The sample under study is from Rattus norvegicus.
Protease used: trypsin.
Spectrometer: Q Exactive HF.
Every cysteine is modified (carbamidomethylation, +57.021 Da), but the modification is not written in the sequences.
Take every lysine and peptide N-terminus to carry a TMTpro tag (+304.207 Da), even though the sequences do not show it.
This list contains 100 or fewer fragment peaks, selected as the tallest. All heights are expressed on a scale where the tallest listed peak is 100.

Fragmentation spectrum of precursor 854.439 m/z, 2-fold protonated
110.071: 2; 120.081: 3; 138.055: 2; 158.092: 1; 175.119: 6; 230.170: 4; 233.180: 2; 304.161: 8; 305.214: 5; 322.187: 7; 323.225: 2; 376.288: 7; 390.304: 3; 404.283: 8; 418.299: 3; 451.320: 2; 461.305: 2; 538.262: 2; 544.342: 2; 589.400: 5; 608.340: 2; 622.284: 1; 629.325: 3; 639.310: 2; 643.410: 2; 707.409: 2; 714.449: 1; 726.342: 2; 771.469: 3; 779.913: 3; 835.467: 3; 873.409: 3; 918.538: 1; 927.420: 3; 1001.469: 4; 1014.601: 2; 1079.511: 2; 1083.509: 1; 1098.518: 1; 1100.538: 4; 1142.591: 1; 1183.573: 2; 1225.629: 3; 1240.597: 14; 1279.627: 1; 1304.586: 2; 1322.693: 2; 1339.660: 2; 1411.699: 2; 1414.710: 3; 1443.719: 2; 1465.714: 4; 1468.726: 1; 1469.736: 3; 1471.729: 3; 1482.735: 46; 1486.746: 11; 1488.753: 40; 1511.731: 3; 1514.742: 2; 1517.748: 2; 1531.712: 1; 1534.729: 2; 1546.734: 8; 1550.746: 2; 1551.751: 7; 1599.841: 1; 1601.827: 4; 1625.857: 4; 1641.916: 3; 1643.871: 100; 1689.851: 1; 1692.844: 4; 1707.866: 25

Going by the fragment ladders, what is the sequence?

For precursor m/z 854.439 and charge 2+: neutral mass 1706.863 Da.

Take water plus a proton (19.018) as the start and read the y series from the C-terminus:
y1 175.119: +156.101 = R
y2 322.187: +147.068 = F
y4 538.262: +216.075 = a gap, perhaps D + T, or E + S
y5 639.310: +101.048 = T
y6 726.342: +87.032 = S
y7 873.409: +147.067 = F
y8 1001.469: +128.060 = Q
y9 1100.538: +99.069 = V
y11 1304.586: +204.048 = a gap, perhaps G + M(+15.99)
From the last y ion up to MH+: 403.28 = V with the terminal +304.21

For the b series, read from the N-terminus and start from a proton (1.007):
b1 404.283: +403.276 = V with the terminal +304.21
b2 461.305: +57.022 = G
b3 608.340: +147.035 = M(+15.99)
b4 707.409: +99.069 = V
b5 835.467: +128.058 = Q

Sequence with mass gaps: VGM(ox)VQFST<216.075>FR.

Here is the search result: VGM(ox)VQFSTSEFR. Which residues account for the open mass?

SE weighs 216.075, for the gap of 216.075.
Peptide mass: 1706.862 Da (calculated).

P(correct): 99%
Peaks accounted for:
mz,ion
120.081,imm F
158.092,y1-NH3
175.119,y1
305.214,whole tag
322.187,y2
376.288,a1
404.283,b1
461.305,b2
538.262,y4
544.342,b3-CH4SO
608.340,b3
622.284,y5-NH3
639.310,y5
643.410,b4-CH4SO
707.409,b4
726.342,y6
771.469,b5-CH4SO
835.467,b5
873.409,y7
918.538,b6-CH4SO
1001.469,y8
1083.509,y9-NH3
1100.538,y9
1183.573,y10-CH4SO
1240.597,y11-CH4SO
1304.586,y11
1322.693,b10-CH4SO
1707.866,p